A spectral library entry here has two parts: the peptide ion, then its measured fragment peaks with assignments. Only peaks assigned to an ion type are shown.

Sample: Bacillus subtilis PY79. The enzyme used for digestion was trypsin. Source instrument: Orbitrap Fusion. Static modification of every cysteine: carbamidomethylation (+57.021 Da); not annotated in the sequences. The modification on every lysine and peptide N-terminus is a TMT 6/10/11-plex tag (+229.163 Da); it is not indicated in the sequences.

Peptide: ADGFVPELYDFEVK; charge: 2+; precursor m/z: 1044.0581
120.081 = 9 (imm(F))
136.076 = 6 (imm(Y))
199.108 = 4 (PE-CO internal)
227.103 = 15 (PE internal)
230.171 = 64 (tag ion)
273.213 = 10 (a1+)
301.208 = 13 (b1+)
340.188 = 13 (PEL internal)
376.277 = 41 (y1+)
416.236 = 45 (b2+)
445.262 = 3 (a3+)
473.257 = 43 (b3+)
475.346 = 24 (y2+)
592.331 = 82 (a4+)
604.389 = 12 (y3+)
618.279 = 9 (PELYD internal)
620.326 = 100 (b4+)
691.400 = 27 (a5+)
719.395 = 49 (b5+)
751.458 = 27 (y4+)
866.485 = 8 (y5+)
945.491 = 14 (b7+)
1029.548 = 8 (y6+)
1058.571 = 4 (b8+)
1142.633 = 5 (y7+)
1336.672 = 5 (b10+)
1368.730 = 13 (y9+)
How sure: 99%

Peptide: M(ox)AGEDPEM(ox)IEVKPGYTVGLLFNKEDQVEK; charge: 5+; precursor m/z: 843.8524
120.081 = 8 (imm(F))
136.076 = 9 (imm(Y))
155.082 = 6 (PG internal)
227.103 = 19 (PE internal)
230.171 = 100 (tag ion)
374.140 = 20 (PEM(ox) internal)
376.278 = 33 (y1+)
441.268 = 6 (b3-CH4SO+)
457.336 = 11 (VK internal)
505.321 = 22 (y2+)
570.311 = 9 (b4-CH4SO+)
586.379 = 19 (y3-H2O+)
604.393 = 11 (y3+)
634.311 = 14 (b4+)
685.339 = 95 (b5-CH4SO+)
699.467 = 11 (IEVK internal)
732.450 = 20 (y4+)
749.339 = 98 (b5+)
847.476 = 13 (y5+)
975.435 = 21 (b7+)
976.528 = 11 (y6+)
1122.473 = 8 (b8+)
1594.895 = 58 (y9+)
1707.980 = 25 (y10+)
1878.091 = 32 (y12+)
2395.356 = 24 (y17+)
How sure: 99%

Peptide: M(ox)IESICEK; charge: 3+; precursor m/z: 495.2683
230.171 = 66 (tag ion)
376.277 = 100 (y1+)
377.207 = 14 (b1+)
487.310 = 10 (y2-H2O+)
505.320 = 26 (y2+)
555.336 = 15 (b3-CH4SO+)
642.369 = 21 (b4-CH4SO+)
665.352 = 34 (y3+)
688.357 = 14 (b4-H2O+)
706.367 = 23 (b4+)
How sure: 99%

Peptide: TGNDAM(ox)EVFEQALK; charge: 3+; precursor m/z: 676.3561
102.055 = 11 (imm(E))
120.081 = 49 (imm(F))
230.171 = 73 (tag ion)
277.086 = 10 (M(ox)E internal)
277.119 = 13 (FE internal)
376.277 = 100 (y1+)
489.361 = 61 (y2+)
560.399 = 36 (y3+)
617.311 = 41 (b4+)
670.446 = 8 (y4-H2O+)
671.432 = 11 (y4-NH3+)
688.347 = 63 (b5+)
688.458 = 18 (y4+)
817.500 = 18 (y5+)
835.383 = 22 (b6+)
900.427 = 28 (b7-CH4SO+)
964.426 = 39 (b7+)
964.568 = 20 (y6+)
999.493 = 9 (b8-CH4SO+)
1063.495 = 14 (b8+)
How sure: 99%

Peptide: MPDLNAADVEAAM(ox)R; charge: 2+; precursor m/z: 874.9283
158.093 = 5 (y1-NH3+)
175.119 = 15 (y1+)
230.171 = 100 (tag ion)
326.173 = 5 (PDL internal)
333.217 = 33 (a1+)
361.213 = 34 (b1+)
400.232 = 14 (y4-CH4SO+)
511.253 = 4 (PDLNA internal)
573.294 = 25 (b3+)
628.346 = 30 (y6-CH4SO+)
686.381 = 8 (b4+)
743.374 = 6 (y7-CH4SO+)
772.425 = 5 (a5+)
800.423 = 8 (b5+)
814.413 = 5 (y8-CH4SO+)
842.937 = 23 (parent-CH4SO++)
871.463 = 7 (b6+)
885.448 = 6 (y9-CH4SO+)
942.500 = 5 (b7+)
999.495 = 10 (y10-CH4SO+)
1057.527 = 25 (b8+)
1112.579 = 32 (y11-CH4SO+)
1156.599 = 6 (b9+)
1227.611 = 5 (y12-CH4SO+)
1324.661 = 47 (y13-CH4SO+)
How sure: 99%